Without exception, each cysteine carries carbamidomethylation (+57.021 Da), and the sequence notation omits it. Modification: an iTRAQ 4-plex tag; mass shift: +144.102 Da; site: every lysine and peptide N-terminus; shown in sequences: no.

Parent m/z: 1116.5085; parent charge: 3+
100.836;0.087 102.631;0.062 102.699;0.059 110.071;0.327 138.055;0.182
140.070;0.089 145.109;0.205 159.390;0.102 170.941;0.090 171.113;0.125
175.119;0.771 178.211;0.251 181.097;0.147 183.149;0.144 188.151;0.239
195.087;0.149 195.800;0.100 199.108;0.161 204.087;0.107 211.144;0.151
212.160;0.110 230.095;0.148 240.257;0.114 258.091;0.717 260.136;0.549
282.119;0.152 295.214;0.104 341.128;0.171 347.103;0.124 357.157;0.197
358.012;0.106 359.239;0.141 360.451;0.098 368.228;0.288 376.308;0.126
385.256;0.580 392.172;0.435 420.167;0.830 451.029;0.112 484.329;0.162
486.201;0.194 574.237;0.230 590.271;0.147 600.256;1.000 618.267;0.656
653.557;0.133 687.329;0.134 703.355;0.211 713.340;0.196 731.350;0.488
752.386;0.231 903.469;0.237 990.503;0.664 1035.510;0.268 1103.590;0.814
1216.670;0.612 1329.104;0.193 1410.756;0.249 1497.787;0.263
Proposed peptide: DCPTLPCVEGCECQSGHILSGTTCVPLR
How sure: probable
Modified residues: only the fixed ones; Monoisotopic mass: 3346.4995 Da; Explained intensity: 77%; Backbone bonds with an ion: 13 of 27; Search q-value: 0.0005; Precursor neutral mass: 3346.504 Da; Residues whose order the peaks leave open: P3-T4, P6-Q14, G16-H17, G21-C24, P26-L27
Ions assigned:
* 175.12 = y(1)
* 385.26 = y(3)
* 484.33 = y(4)
* 903.47 = y(8)
* 990.50 = y(9)
* 1103.59 = y(10)
* 1216.67 = y(11)
* 1410.76 = y(13)
* 1497.79 = y(14)
* 260.14 = b(1)
* 420.17 = b(2)
* 618.27 = b(4)
* 731.35 = b(5)
* 368.23 = y(3)-NH3
* 600.26 = b(4)-H2O
* 713.34 = b(5)-H2O
* 392.17 = a(2)
* 590.27 = a(4)
* 703.36 = a(5)
* 171.11 = internal PT-CO
* 181.10 = internal PT-H2O
* 183.15 = internal LP-CO
* 195.09 = internal GH
* 199.11 = internal PT
* 211.14 = internal LP
* 230.10 = internal CP-CO
* 258.09 = internal CP
* 282.12 = internal SGH
* 347.10 = internal EGC
* 357.16 = internal PCV
* 486.20 = internal PCVE
* 110.07 = H immonium
* 145.11 = intact tag

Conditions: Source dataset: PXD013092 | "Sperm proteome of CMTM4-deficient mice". Organism(s): Mus musculus. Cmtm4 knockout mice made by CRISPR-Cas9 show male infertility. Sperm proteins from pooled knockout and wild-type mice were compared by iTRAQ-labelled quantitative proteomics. Recorded for this sample: material: sperm; itraq mix: Cmtm4 knockout and wild type. Protein digestion was performed with trypsin. Run on Q Exactive.